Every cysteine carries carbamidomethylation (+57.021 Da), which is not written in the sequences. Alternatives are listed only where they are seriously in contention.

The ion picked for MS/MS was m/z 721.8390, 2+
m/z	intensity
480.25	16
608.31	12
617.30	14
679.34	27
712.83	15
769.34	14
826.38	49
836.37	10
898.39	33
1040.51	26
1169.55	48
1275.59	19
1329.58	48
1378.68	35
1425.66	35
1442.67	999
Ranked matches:
- LCEK[hydroxyisobutyryl]M[Oxidation]AQFDAK, probable, 90%
PTMs: hydroxyisobutyrylation on K4 and oxidation on M5 | Chemical formula: C61H99N15O21S2 | Precursor error: +3.7 ppm | Backbone bonds with an ion: 7 of 10 | Protein: Elongation factor 1-gamma (Eef1g, Q9D8N0) | Residues: 209-219 | Protein's organism: Mus musculus | Observed mass: 1441.663 Da | Order not shown by the fragments: F8-K11
Fragment annotation: precursor 1442.67; y7 826.38; y9 1169.55; y10 1329.58; y6 679.34; y8 1040.51; y4 480.25; precursor-H2O++ 712.83; b4 617.30; y5 608.31

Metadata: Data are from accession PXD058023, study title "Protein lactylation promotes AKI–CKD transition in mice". The analysed material came from Mus musculus. Sample details: material: kidney. enzyme=trypsin. Mass spectrometer used: timsTOF Pro. Charge deconvolution was applied to those fragments whose charge was readable.